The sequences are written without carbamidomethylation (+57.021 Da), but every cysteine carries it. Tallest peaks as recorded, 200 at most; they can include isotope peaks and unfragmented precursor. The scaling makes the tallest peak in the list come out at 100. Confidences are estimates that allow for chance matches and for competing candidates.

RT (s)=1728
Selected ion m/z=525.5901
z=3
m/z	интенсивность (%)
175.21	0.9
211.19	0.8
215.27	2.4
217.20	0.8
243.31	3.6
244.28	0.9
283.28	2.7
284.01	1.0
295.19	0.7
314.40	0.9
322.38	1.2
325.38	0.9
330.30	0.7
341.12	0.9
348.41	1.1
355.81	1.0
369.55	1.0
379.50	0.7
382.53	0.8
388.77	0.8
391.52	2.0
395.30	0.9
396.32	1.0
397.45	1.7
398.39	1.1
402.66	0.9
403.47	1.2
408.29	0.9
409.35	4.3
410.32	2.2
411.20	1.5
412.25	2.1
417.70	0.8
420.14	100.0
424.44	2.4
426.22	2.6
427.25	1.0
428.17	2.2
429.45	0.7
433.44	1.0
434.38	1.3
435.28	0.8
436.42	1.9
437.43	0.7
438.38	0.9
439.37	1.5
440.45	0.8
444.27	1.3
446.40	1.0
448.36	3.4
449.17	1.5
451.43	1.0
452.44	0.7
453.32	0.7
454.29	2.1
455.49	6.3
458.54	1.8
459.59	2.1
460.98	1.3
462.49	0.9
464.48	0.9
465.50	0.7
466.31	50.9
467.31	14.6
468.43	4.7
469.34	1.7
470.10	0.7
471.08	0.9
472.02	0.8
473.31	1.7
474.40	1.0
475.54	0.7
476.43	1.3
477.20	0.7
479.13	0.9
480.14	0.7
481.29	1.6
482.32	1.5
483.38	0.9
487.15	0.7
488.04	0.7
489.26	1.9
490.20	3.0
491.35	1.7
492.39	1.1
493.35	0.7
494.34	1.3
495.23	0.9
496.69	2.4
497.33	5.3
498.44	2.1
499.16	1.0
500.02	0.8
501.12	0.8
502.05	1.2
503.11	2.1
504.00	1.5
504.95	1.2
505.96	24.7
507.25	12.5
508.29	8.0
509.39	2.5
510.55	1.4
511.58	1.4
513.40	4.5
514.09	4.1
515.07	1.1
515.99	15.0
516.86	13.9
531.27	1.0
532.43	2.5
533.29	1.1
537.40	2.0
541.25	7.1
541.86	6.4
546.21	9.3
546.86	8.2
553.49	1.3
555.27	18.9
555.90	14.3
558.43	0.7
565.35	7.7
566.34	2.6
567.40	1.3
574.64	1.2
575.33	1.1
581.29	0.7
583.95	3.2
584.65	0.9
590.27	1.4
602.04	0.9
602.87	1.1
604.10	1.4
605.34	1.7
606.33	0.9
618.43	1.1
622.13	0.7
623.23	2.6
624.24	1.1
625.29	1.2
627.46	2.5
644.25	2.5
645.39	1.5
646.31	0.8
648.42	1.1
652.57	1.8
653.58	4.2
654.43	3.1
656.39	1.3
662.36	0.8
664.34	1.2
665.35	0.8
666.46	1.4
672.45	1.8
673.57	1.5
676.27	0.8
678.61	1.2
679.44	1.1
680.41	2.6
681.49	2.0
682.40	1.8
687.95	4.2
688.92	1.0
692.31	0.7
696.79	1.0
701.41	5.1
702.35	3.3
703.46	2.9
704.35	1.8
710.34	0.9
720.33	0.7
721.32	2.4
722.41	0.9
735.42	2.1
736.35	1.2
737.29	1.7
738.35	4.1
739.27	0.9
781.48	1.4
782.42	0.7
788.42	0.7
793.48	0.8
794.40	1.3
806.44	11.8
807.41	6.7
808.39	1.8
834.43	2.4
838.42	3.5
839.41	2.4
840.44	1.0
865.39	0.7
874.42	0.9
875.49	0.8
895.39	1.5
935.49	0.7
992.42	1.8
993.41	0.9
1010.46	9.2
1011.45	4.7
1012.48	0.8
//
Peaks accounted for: 409.35 y(3) +SFR, 466.31 y(4) +G, 565.35 y(5) +V, 680.41 y(6) +D, 455.49 y(9)^2 +DGG, 687.95 y(14)^2, 738.35 y(15)^2 +T, 838.42 b(9), 420.14 b(9)^2, 1010.46 b(11) +GD, 505.96 b(11)^2, 555.27 b(12)^2 +V, 583.95 b(13)^2 +G, 627.46 b(14)^2 +S, 546.21 b(12)-18^2, 467.31 y(4)+i, 566.34 y(5)+i, 839.41 b(9)+i, 1011.45 b(11)+i
Rank 1: VTLHAGSDGGDVGSFR
Confidence: 0.99
Elemental formula: C66H103N21O24
Theoretical neutral mass: 1573.7485 Da
Error: -0.0 ppm
Share of listed intensity explained: 44%
Bonds covered: 9 of 15
From protein: Uncharacterized protein (CHLRE_17g718650v5, A0A2K3CQ53)
Residues: 86-101
Organism: Chlamydomonas reinhardtii
Precursor neutral mass: 1573.748 Da
Order not fixed by the main ion series: L3-S7, D8-G9, F15-R16

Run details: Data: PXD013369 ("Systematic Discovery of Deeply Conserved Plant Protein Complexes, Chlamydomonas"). Sample species: Chlamydomonas reinhardtii. Experimental condition: run type: fraction series; material: whole cells; fraction: 50. Enzymatic digestion was performed using trypsin. MS/MS fragmentation: CID. MS2 resolution: low (0.5 m/z tolerance).